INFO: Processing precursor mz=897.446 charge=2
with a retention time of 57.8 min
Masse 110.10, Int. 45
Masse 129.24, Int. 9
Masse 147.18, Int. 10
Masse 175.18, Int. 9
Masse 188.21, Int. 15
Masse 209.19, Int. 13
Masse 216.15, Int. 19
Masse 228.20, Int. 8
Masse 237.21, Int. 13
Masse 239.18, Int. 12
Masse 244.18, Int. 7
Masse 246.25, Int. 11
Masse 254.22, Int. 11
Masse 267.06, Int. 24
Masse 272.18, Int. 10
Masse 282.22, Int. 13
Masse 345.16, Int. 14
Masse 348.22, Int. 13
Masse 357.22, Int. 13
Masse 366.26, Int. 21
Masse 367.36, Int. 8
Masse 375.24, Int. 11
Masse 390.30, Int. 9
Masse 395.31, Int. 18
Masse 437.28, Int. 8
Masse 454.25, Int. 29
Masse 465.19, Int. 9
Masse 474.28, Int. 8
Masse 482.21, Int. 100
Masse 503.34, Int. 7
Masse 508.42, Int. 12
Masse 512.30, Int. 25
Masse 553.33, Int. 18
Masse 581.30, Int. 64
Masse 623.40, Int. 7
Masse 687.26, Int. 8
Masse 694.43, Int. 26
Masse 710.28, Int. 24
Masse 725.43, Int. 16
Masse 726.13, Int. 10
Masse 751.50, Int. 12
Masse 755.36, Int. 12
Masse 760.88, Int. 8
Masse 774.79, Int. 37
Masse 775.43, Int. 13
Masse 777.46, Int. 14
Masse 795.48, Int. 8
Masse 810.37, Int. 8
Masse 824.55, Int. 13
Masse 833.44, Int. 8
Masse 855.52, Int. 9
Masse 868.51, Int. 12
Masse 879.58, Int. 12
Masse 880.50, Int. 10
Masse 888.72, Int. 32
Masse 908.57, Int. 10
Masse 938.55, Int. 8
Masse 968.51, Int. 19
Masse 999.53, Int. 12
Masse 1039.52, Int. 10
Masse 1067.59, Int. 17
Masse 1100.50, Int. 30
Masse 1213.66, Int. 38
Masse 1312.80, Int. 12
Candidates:
- (+57.02)-SAEHVLTMLNEHEVK - 70%
- none of these - 30%
Measured neutral mass: 1792.877 Da
Annotated peaks:
Masse 110.10, Int. 45 [Imm-H]
Masse 129.24, Int. 9 [unknown]
Masse 147.18, Int. 10 [y1]
Masse 175.18, Int. 9 [unknown]
Masse 188.21, Int. 15 [a2]
Masse 209.19, Int. 13 [unknown]
Masse 216.15, Int. 19 [b2]
Masse 228.20, Int. 8 [y2-H2O]
Masse 237.21, Int. 13 [unknown]
Masse 239.18, Int. 12 [unknown]
Masse 244.18, Int. 7 [unknown]
Masse 246.25, Int. 11 [y2]
Masse 254.22, Int. 11 [unknown]
Masse 267.06, Int. 24 [unknown]
Masse 272.18, Int. 10 [unknown]
Masse 282.22, Int. 13 [unknown]
Masse 345.16, Int. 14 [b3]
Masse 348.22, Int. 13 [unknown]
Masse 357.22, Int. 13 [y3-H2O]
Masse 366.26, Int. 21 [unknown]
Masse 367.36, Int. 8 [unknown]
Masse 375.24, Int. 11 [y3]
Masse 390.30, Int. 9 [unknown]
Masse 395.31, Int. 18 [unknown]
Masse 437.28, Int. 8 [unknown]
Masse 454.25, Int. 29 [a4]
Masse 465.19, Int. 9 [unknown]
Masse 474.28, Int. 8 [unknown]
Masse 482.21, Int. 100 [b4]
Masse 503.34, Int. 7 [unknown]
Masse 508.42, Int. 12 [unknown]
Masse 512.30, Int. 25 [y4]
Masse 553.33, Int. 18 [a5]
Masse 581.30, Int. 64 [b5]
Masse 623.40, Int. 7 [y5-H2O]
Masse 687.26, Int. 8 [unknown]
Masse 694.43, Int. 26 [b6]
Masse 710.28, Int. 24 [unknown]
Masse 725.43, Int. 16 [y12 2+]
Masse 726.13, Int. 10 [unknown]
Masse 751.50, Int. 12 [unknown]
Masse 755.36, Int. 12 [y6]
Masse 760.88, Int. 8 [unknown]
Masse 774.79, Int. 37 [b13 2+]
Masse 775.43, Int. 13 [unknown]
Masse 777.46, Int. 14 [b7-H2O]
Masse 795.48, Int. 8 [b7]
Masse 810.37, Int. 8 [unknown]
Masse 824.55, Int. 13 [b14 2+]
Masse 833.44, Int. 8 [unknown]
Masse 855.52, Int. 9 [unknown]
Masse 868.51, Int. 12 [y7]
Masse 879.58, Int. 12 [unknown]
Masse 880.50, Int. 10 [unknown]
Masse 888.72, Int. 32 [parent-H2O 2+]
Masse 908.57, Int. 10 [unknown]
Masse 938.55, Int. 8 [unknown]
Masse 968.51, Int. 19 [unknown]
Masse 999.53, Int. 12 [y8]
Masse 1039.52, Int. 10 [b9]
Masse 1067.59, Int. 17 [unknown]
Masse 1100.50, Int. 30 [y9]
Masse 1213.66, Int. 38 [y10]
Masse 1312.80, Int. 12 [y11]

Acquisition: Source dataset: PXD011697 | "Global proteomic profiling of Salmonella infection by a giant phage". Species of origin: Salmonella phage SPN3US. Conditions of this sample: material: cells; medium: M9CA medium with glucose. Digested with trypsin. The instrument used was Orbitrap Fusion Lumos. Fragment tolerance: 0.5 m/z.